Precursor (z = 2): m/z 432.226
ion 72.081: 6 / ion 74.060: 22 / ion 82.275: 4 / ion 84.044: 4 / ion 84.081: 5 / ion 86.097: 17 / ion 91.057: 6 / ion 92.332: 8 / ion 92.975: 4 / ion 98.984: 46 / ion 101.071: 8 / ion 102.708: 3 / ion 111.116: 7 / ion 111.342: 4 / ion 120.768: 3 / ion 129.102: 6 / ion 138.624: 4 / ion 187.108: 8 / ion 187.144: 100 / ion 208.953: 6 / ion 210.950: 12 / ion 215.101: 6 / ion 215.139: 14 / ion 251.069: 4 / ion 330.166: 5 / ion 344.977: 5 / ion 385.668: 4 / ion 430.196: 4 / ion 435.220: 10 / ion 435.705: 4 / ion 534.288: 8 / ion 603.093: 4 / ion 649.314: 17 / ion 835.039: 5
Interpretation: TLDVSSNK [0.90]
Mods: none | Matched intensity: 60% | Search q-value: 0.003 | Order not shown by the fragments: T1-L2, S5-K8
Peak annotations:
ion 72.081: 6 [imm V] / ion 74.060: 22 [a1] / ion 82.275: 4 [unknown] / ion 84.044: 4 [unknown] / ion 84.081: 5 [imm K-NH3] / ion 86.097: 17 [imm L/I] / ion 91.057: 6 [unknown] / ion 92.332: 8 [unknown] / ion 92.975: 4 [unknown] / ion 98.984: 46 [unknown] / ion 101.071: 8 [unknown] / ion 102.708: 3 [unknown] / ion 111.116: 7 [unknown] / ion 111.342: 4 [unknown] / ion 120.768: 3 [unknown] / ion 129.102: 6 [y1-H2O] / ion 138.624: 4 [unknown] / ion 187.108: 8 [int VS] / ion 187.144: 100 [a2] / ion 208.953: 6 [unknown] / ion 210.950: 12 [unknown] / ion 215.101: 6 [int DV] / ion 215.139: 14 [b2] / ion 251.069: 4 [unknown] / ion 330.166: 5 [b3] / ion 344.977: 5 [unknown] / ion 385.668: 4 [unknown] / ion 430.196: 4 [unknown] / ion 435.220: 10 [y4] / ion 435.705: 4 [unknown] / ion 534.288: 8 [y5] / ion 603.093: 4 [unknown] / ion 649.314: 17 [y6] / ion 835.039: 5 [unknown]

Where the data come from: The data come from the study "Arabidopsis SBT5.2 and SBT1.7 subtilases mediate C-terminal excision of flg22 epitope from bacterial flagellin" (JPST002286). Apoplastic fluid or o-chlorophenol-extracted culture medium proteins (or gel pieces) reduced with TCEP, alkylated, Lys-C/trypsin digested, C18 desalted; flagellin digests extracted without trypsin. Nano-LC C18, Q Exactive DDA, HCD top10. Recorded for this sample: organism: Arabidopsis thaliana; strain: Columbia; material: native 2D gel piece of submerged culture medium; genotype: wild type; medium: B5 liquid medium with 1% sucrose; extract: in-gel Lys-C/trypsin digest. The sample was digested using trypsin. Fragmentation was carried out by HCD, with Q Exactive as the instrument.